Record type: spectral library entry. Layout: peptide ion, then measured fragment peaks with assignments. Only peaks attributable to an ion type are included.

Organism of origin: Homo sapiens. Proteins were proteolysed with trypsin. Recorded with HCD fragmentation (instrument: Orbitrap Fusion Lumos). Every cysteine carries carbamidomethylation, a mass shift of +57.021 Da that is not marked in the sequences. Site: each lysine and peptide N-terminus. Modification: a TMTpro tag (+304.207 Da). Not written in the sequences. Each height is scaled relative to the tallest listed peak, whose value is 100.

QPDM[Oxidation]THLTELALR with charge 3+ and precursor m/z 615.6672
110.0713:100 <immonium H> | 175.1188:24 <y1+> | 213.0867:8 <int(PD)>
223.1551:8 <int(HL-CO)> | 251.1501:9 <int(HL)> | 271.1763:5 <y2-NH3+>
305.2144:5 <tag ion> | 359.2399:7 <y3+> | 360.1220:8 <int(PDM[Oxidation])>
405.2786:5 <a1+> | 415.2203:5 <int(TELA)> | 433.2732:57 <b1+>
472.3239:18 <y4+> | 476.7820:22 <y8++> | 506.7459:5 <b6-H2O++>
515.7513:13 <b6++> | 594.3340:38 <p-CH4SO+++> | 601.3663:18 <y5+>
609.6625:7 <p-H2O+++> | 617.3580:5 <a3+> | 645.3527:34 <b3+>
674.8639:16 <y12-CH4SO++> | 687.3379:7 <b9++> | 702.4139:95 <y6+>
706.8633:15 <y12++> | 728.3894:9 <b4-CH4SO+> | 792.3879:10 <b4+>
815.4977:84 <y7+> | 829.4373:20 <b5-CH4SO+> | 875.4240:7 <b5-H2O+>
893.4355:15 <b5+> | 952.5559:27 <y8+> | 1053.6040:10 <y9+>
1136.6404:7 <y10-CH4SO+> | 1348.7195:32 <y12-CH4SO+> | 1412.7173:7 <y12+>
Match probability: 99%

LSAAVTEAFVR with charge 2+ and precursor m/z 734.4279
120.0809:8 <immonium F> | 158.0922:9 <y1-NH3+> | 175.1187:59 <y1+>
257.1607:9 <y2-NH3+> | 274.1874:6 <y2+> | 302.1346:6 <int(TEA)>
305.2142:14 <tag ion> | 390.3034:23 <a1+> | 404.2287:8 <y3-NH3+>
418.2987:57 <b1+> | 492.2926:72 <y4+> | 505.3304:22 <b2+>
548.3732:9 <a3+> | 576.3676:18 <b3+> | 621.3323:8 <y5+>
647.4050:40 <b4+> | 722.3818:8 <y6+> | 725.4213:9 <p-H2O++>
746.4736:36 <b5+> | 821.4507:17 <y7+> | 847.5199:16 <b6+>
892.4883:19 <y8+> | 958.5523:7 <b7-H2O+> | 963.5258:23 <y9+>
976.5627:21 <b7+> | 1047.5999:36 <b8+> | 1050.5576:100 <y10+>
1194.6685:14 <b9+>
Match probability: 99%

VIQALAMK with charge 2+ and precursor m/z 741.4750
305.2144:55 <tag ion> | 376.2885:35 <a1+> | 404.2832:97 <b1+>
451.3204:100 <y1+> | 517.3678:43 <b2+> | 582.3618:33 <y2+>
645.4262:35 <b3+> | 653.3981:45 <y3+> | 716.4630:45 <b4+>
766.4819:20 <y4+> | 829.5477:26 <b5+> | 837.5197:22 <y5+>
838.5228:23 <y5+ 13C> | 900.5848:28 <b6+>
Match probability: 99%